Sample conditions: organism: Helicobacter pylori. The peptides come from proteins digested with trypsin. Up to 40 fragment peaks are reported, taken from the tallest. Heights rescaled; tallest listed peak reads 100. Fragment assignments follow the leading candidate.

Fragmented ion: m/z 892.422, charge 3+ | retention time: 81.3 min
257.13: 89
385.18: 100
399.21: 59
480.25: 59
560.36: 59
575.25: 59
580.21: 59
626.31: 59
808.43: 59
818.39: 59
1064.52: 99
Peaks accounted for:
626.31 → y10++
818.39 → y13++ +QQQ
257.13 → b2 +QQ
385.18 → internal QQQ
Best candidate: QQAEQQAQQQQQQQAHQQQQQK (0.60)
Precursor neutral mass: 2674.244 Da